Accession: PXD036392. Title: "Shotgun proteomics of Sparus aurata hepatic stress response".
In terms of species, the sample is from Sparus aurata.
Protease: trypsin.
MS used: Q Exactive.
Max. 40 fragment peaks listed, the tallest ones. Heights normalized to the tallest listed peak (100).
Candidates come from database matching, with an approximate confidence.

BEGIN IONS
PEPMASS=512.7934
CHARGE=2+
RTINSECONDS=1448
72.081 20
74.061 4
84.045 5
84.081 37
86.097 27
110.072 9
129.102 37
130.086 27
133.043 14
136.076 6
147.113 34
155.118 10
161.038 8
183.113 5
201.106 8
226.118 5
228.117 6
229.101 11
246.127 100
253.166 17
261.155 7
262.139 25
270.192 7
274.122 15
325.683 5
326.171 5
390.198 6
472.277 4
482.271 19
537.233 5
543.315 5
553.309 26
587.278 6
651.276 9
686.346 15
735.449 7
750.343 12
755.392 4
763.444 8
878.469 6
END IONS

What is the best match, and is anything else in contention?
IRPDAPLDK
Match probability: 99%

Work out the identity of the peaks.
[(129.102, "y1-H2O"), (84.081, "imm K-NH3"), (147.113, "y1"), (130.086, "y1-NH3"), (86.097, "imm L/I"), (553.309, "b5"), (262.139, "y2"), (482.271, "b4"), (253.166, "b2-NH3"), (763.444, "b7"), (735.449, "a7"), (270.192, "b2"), (878.469, "b8"), (543.315, "y5"), (326.171, "internal PLD"), (325.683, "b6^2+"), (755.392, "y7"), (472.277, "y4")]

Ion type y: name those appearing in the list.
y1, y2, y4, y5 and y7.

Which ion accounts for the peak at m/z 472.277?
m/z 472.277 = y4; the last 4 residues (PLDK), charge 1+.